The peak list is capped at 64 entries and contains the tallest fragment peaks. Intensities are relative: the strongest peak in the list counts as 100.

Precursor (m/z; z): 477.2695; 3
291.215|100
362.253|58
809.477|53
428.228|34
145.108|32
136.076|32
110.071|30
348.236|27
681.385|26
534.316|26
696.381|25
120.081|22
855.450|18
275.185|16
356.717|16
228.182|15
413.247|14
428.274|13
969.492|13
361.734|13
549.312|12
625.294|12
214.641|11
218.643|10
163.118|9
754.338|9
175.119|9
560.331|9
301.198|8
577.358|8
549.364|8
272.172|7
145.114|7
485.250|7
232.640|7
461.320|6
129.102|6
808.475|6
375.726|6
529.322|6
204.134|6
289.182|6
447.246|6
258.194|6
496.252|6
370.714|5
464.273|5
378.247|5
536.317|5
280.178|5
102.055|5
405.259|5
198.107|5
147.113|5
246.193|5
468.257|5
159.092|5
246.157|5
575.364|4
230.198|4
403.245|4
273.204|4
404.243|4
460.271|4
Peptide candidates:
1. (itraq4)-RYIYDNVAK(itraq4) (good)
Modified residues: an iTRAQ 4-plex tag on the N-terminus and an iTRAQ 4-plex tag on K9
Formula: C60[13C]6H104N16[15N]2O17
Mass error: -7.1 ppm
Explained intensity: 43%
Taxon: Mus musculus
Precursor neutral mass: 1428.787 Da
Explained peaks: y_1 +K(itraq4) (291.215), y_2 +A (362.253), y_3 +V (461.320), y_4 +N (575.364), b_2 +(itraq4)-RY (464.273), b_2²⁺ (232.640), b_3 +I (577.358), b_3²⁺ (289.182), b_4²⁺ +Y (370.714), b_5 +D (855.450), b_5²⁺ (428.228), b_6 +N (969.492), b_6²⁺ (485.250), y_1-H2O (273.204), b_2-NH3 (447.246), b_3-NH3 (560.331), b_3-H2O²⁺ (280.178), a_3 (549.364), Y immonium (136.076), tag ion (145.108)

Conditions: Sample species: Mus musculus. The digesting enzyme was trypsin. Mass spectrometer used: Q Exactive.